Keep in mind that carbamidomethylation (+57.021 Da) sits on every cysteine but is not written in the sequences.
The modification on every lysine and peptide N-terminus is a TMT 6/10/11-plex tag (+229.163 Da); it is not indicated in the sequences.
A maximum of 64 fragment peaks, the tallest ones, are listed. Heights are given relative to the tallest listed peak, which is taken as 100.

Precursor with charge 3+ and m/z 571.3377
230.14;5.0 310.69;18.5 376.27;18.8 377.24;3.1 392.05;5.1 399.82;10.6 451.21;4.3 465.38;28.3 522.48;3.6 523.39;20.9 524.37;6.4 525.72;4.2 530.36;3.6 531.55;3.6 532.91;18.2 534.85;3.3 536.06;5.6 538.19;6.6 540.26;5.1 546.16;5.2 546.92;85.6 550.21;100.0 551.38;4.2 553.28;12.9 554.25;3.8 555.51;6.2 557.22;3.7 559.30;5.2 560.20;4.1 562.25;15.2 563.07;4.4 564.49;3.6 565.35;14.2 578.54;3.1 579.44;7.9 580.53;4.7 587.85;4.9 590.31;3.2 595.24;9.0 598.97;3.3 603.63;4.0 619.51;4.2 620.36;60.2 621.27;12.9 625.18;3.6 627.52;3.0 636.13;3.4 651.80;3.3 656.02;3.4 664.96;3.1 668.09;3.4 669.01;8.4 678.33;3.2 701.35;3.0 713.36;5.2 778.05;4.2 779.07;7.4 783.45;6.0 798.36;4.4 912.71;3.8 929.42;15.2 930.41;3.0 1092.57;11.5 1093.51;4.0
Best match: RLEVAMYPFK
Estimated confidence: very high, 98%
Alternatives: none in contention
Formula: C75[13C]8H132N16[15N]2O18S; Calculated mass: 1710.9897 Da; Matched intensity: 51%; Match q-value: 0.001; From protein: Selenoprotein N (SELENON, Q9NZV5)
Fragment ions:
546.92  b(7)^2
620.36  y(3)
465.38  b(6)^2
523.39  y(2)
376.27  y(1)
310.69  y(3)^2
929.42  b(6)
565.35  p-18^3
621.27  y(3)+i
1092.57  b(7)
399.82  b(5)^2
595.24  b(8)^2
669.01  b(9)^2
524.37  y(2)+i
783.45  y(4)
1093.51  b(7)+i
377.24  y(1)+i
930.41  b(6)+i

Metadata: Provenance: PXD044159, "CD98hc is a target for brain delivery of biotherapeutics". Sample: Homo sapiens. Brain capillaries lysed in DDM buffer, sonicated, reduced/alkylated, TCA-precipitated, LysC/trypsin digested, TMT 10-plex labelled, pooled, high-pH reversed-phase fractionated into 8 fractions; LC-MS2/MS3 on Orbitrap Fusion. Digestion: trypsin. These are CID spectra acquired on Orbitrap Fusion. MS2 resolution: low (0.5 m/z tolerance).